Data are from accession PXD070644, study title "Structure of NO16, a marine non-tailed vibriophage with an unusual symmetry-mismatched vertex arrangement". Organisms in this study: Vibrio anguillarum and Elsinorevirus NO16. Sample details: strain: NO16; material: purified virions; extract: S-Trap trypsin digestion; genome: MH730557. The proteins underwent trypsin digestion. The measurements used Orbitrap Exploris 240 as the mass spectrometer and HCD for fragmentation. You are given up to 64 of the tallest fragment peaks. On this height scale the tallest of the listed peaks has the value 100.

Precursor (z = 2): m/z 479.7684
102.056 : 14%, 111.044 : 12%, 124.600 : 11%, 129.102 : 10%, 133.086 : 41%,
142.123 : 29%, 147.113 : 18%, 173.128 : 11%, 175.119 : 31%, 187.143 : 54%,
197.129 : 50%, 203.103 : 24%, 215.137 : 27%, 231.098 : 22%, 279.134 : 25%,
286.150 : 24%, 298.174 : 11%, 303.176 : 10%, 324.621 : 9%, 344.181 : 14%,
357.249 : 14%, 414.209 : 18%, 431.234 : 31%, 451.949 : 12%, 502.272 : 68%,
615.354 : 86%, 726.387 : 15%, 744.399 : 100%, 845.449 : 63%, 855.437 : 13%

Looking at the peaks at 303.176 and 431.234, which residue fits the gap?
With a residue mass of 128.059, glutamine (Q) matches the gap of 128.058.

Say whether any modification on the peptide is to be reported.
No modification to report.

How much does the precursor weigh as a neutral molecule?
It is 957.522 Da, since (m/z − 1.00728) × 2 gives that value.

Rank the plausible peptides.
LTELAQQR (confidence 98%)

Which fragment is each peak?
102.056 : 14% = immonium E, 111.044 : 12% = unassigned, 124.600 : 11% = unassigned, 129.102 : 10% = unassigned, 133.086 : 41% = unassigned,
142.123 : 29% = unassigned, 147.113 : 18% = unassigned, 173.128 : 11% = unassigned, 175.119 : 31% = y1, 187.143 : 54% = a2,
197.129 : 50% = b2-H2O, 203.103 : 24% = int. TE-CO, 215.137 : 27% = b2, 231.098 : 22% = int. TE, 279.134 : 25% = unassigned,
286.150 : 24% = y2-NH3, 298.174 : 11% = unassigned, 303.176 : 10% = y2, 324.621 : 9% = unassigned, 344.181 : 14% = b3,
357.249 : 14% = unassigned, 414.209 : 18% = y3-NH3, 431.234 : 31% = y3, 451.949 : 12% = unassigned, 502.272 : 68% = y4,
615.354 : 86% = y5, 726.387 : 15% = y6-H2O, 744.399 : 100% = y6, 845.449 : 63% = y7, 855.437 : 13% = unassigned

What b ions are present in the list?
b2 and b3.

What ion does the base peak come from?
What appears at m/z 744.399 is y6, namely the last 6 residues (ELAQQR), charge 1+.